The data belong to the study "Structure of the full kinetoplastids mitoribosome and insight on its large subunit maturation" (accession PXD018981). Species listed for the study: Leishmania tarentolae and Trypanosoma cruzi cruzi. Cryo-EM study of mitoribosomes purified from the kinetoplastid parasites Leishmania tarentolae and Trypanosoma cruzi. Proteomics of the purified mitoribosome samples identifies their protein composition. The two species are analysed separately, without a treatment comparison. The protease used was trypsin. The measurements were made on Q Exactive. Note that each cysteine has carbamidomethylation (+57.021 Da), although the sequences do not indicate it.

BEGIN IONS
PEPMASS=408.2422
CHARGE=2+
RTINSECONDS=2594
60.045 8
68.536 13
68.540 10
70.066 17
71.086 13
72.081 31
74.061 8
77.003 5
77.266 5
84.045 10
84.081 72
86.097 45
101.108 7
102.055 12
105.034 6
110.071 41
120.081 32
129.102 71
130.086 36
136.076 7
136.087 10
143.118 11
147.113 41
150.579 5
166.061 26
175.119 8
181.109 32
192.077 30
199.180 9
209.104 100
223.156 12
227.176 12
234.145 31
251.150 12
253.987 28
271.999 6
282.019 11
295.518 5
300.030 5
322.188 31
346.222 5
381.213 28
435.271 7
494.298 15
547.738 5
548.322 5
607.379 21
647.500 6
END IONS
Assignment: AHIIFSK
Assignment confidence: 99%
Modifications: none
Formula: C39H62N10O9
Precursor mass error: -0.3 ppm
Share of listed intensity explained: 69%
Cleavages seen: 5 of 6
Order taken from the database: A1-H2
Interpreted peaks: 60.045 -> imm S, 84.081 -> imm K-NH3, 86.097 -> imm L/I, 101.108 -> imm K, 110.071 -> imm H, 120.081 -> imm F, 129.102 -> y1-H2O+, 130.086 -> y1-NH3+, 147.113 -> y1+, 181.109 -> a2+, 199.180 -> int. II-CO, 209.104 -> b2+, 223.156 -> int. HI-CO, 227.176 -> int. II, 234.145 -> y2+, 251.150 -> int. HI, 322.188 -> b3+, 381.213 -> y3+, 435.271 -> b4+, 494.298 -> y4+, 607.379 -> y5+